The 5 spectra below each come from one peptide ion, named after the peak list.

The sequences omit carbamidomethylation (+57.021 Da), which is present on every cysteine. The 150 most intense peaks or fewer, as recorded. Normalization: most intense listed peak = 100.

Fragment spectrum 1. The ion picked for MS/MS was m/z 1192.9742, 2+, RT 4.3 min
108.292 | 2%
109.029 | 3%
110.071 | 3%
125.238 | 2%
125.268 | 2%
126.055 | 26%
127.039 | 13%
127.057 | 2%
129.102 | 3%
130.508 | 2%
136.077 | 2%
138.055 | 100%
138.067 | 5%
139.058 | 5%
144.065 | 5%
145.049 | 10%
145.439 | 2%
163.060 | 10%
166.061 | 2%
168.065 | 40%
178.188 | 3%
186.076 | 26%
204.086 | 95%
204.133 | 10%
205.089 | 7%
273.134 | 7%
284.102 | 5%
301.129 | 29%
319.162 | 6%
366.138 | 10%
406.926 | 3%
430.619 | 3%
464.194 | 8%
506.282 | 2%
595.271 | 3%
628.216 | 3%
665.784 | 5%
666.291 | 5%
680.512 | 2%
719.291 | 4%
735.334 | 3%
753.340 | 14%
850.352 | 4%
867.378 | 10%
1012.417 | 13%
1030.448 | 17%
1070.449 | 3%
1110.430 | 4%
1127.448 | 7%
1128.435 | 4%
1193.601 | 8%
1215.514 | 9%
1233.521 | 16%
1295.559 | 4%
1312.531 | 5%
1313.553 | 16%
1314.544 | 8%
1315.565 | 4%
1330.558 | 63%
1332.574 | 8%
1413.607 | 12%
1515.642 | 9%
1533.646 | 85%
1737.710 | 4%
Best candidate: YHYN[Glycan:HexNAc2Hex4]GTFEDGK [0.90]
Peak identities: 204.13 (y2), 319.16 (y3), 595.27 (y5), 753.34 (y7), 867.38 (y8), 1030.45 (y9), 301.13 (b2), 464.19 (b3), 1012.42 (b8), 1127.45 (b9), 129.10 (y1-H2O), 735.33 (y7-H2O), 850.35 (y8-NH3), 1110.43 (b9-NH3), 273.13 (a2), 138.06 (HexNAc fragment oxonium), 144.07 (HexNAc fragment oxonium), 168.07 (HexNAc-2H2O oxonium), 186.08 (HexNAc-H2O oxonium), 204.09 (HexNAc oxonium), 366.14 (HexHexNAc oxonium), 665.78 (Y0^2), 1330.56 (Y0), 1533.65 (Y1), 110.07 (imm(H)), 136.08 (imm(Y)), 139.06 (HexNAc fragment oxonium+i), 205.09 (HexNAc oxonium+i), 666.29 (Y0^2+i)

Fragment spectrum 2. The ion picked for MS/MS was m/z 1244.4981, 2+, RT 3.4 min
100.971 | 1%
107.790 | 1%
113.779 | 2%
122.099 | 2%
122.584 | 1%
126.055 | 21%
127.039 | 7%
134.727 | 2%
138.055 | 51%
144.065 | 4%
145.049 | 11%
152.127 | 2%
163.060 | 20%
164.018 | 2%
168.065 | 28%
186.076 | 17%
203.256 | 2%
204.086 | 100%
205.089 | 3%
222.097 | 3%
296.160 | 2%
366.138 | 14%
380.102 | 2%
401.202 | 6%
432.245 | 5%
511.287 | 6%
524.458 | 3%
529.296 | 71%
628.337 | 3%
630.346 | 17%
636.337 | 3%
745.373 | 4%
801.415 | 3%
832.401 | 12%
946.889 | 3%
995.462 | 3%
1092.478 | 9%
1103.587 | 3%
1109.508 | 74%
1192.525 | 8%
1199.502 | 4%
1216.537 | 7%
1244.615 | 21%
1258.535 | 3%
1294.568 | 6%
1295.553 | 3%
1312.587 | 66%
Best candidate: N[Glycan:HexNAc2Hex6]YSDTPPTSK [0.90]
Peak identities: 432.25 (y4), 529.30 (y5), 630.35 (y6), 745.37 (y7), 832.40 (y8), 995.46 (y9), 511.29 (y5-H2O), 138.06 (HexNAc fragment oxonium), 144.07 (HexNAc fragment oxonium), 168.07 (HexNAc-2H2O oxonium), 186.08 (HexNAc-H2O oxonium), 204.09 (HexNAc oxonium), 366.14 (HexHexNAc oxonium), 1109.51 (Y0), 1312.59 (Y1), 296.16 (internal TPP), 205.09 (HexNAc oxonium+i)

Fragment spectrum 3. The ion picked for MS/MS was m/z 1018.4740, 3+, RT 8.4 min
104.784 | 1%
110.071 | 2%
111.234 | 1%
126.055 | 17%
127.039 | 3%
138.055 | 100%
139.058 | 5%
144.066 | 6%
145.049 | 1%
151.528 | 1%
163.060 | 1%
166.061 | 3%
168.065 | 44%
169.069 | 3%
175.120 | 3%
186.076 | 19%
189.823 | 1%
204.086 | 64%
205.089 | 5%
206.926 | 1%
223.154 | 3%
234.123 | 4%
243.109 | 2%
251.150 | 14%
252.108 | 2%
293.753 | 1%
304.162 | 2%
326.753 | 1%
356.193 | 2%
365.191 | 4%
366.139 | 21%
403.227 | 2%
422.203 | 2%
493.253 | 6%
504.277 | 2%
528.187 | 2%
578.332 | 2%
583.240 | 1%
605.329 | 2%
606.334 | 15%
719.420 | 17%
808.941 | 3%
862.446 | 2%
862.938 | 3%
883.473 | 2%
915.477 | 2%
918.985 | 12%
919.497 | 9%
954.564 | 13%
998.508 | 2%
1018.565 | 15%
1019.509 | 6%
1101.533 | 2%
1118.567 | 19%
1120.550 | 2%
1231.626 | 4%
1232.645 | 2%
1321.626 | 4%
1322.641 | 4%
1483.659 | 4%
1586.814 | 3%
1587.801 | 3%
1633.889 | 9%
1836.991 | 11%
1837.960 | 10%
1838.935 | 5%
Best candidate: LHNQLLPN[Glycan:HexNAc3Hex5]VTTVER [0.90]
Peak identities: 175.12 (y1), 304.16 (y2), 403.23 (y3), 504.28 (y4), 605.33 (y5), 915.48 (y8), 251.15 (b2), 365.19 (b3), 493.25 (b4), 606.33 (b5), 719.42 (b6), 223.15 (a2), 138.06 (HexNAc fragment oxonium), 144.07 (HexNAc fragment oxonium), 168.07 (HexNAc-2H2O oxonium), 186.08 (HexNAc-H2O oxonium), 204.09 (HexNAc oxonium), 366.14 (HexHexNAc oxonium), 528.19 (Hex2HexNAc oxonium), 918.99 (Y1^2), 1633.89 (Y0), 1836.99 (Y1), 243.11 (internal NQ), 252.11 (internal HN), 356.19 (internal NQL), 110.07 (imm(H)), 139.06 (HexNAc fragment oxonium+i), 169.07 (HexNAc-2H2O oxonium+i), 205.09 (HexNAc oxonium+i)

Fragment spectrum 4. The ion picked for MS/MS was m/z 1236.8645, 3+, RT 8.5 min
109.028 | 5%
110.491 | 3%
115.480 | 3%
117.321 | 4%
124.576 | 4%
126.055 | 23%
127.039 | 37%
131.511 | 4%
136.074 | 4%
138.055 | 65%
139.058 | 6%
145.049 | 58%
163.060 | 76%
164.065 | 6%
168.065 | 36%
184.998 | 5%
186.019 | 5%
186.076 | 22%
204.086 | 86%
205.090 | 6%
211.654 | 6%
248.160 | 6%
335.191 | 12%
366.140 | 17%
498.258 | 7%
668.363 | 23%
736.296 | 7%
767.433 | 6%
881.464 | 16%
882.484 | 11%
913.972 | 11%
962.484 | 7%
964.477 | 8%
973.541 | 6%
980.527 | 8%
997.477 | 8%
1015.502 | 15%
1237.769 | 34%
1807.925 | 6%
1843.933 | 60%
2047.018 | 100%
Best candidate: EKLN[Glycan:HexNAc2Hex9]DTYVNVGLYSTK [0.90]
Peak identities: 248.16 (y2), 335.19 (y3), 498.26 (y4), 668.36 (y6), 767.43 (y7), 881.46 (y8), 980.53 (y9), 138.06 (HexNAc fragment oxonium), 168.07 (HexNAc-2H2O oxonium), 186.08 (HexNAc-H2O oxonium), 204.09 (HexNAc oxonium), 366.14 (HexHexNAc oxonium), 1843.93 (Y0), 2047.02 (Y1), 136.07 (imm(Y)), 139.06 (HexNAc fragment oxonium+i), 205.09 (HexNAc oxonium+i)

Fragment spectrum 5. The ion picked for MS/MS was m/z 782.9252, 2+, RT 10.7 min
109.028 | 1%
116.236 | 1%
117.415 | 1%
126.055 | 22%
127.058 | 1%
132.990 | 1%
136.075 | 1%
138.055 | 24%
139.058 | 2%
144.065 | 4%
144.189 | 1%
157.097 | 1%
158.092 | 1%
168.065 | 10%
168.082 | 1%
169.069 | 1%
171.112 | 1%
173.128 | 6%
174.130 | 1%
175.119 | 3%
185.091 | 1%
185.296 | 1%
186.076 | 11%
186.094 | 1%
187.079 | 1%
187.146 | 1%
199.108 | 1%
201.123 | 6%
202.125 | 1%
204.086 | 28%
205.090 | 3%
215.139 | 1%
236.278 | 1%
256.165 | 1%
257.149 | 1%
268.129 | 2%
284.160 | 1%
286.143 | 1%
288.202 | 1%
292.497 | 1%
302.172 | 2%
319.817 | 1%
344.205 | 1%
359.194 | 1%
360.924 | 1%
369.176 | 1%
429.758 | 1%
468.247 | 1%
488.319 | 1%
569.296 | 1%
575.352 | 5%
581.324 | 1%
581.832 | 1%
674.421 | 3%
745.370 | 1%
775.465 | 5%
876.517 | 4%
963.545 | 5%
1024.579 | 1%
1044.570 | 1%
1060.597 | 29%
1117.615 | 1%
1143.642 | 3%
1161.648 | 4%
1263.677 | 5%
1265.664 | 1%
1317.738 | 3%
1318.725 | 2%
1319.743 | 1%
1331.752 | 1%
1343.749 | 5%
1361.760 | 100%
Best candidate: SLTPSTTVSSILR plus O-linked sugar of composition HexNAc1 (+203.079 Da), site not determined [0.90]
Peak identities: 175.12 (y1), 488.32 (y4), 575.35 (y5), 674.42 (y6), 775.47 (y7), 876.52 (y8), 963.55 (y9), 1060.60 (y10), 1161.65 (y11), 201.12 (b2), 302.17 (b3), 1143.64 (y11-H2O), 468.25 (b5-H2O), 173.13 (a2), 138.06 (HexNAc fragment oxonium), 144.07 (HexNAc fragment oxonium), 168.07 (HexNAc-2H2O oxonium), 186.08 (HexNAc-H2O oxonium), 204.09 (HexNAc oxonium), 1361.76 (Y0), 157.10 (internal PS-CO), 171.11 (internal TP-CO), 185.09 (internal PS), 187.15 (internal LT-CO), 199.11 (internal TP), 215.14 (internal LT), 139.06 (HexNAc fragment oxonium+i), 169.07 (HexNAc-2H2O oxonium+i), 174.13 (a2+i), 187.08 (HexNAc-H2O oxonium+i), 202.13 (b2+i), 205.09 (HexNAc oxonium+i)

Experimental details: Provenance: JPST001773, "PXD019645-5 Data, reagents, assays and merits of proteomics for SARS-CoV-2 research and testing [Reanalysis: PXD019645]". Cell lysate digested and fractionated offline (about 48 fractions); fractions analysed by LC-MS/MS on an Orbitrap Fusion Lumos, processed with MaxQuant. Digestion: trypsin. The peptides were measured on Orbitrap Fusion Lumos.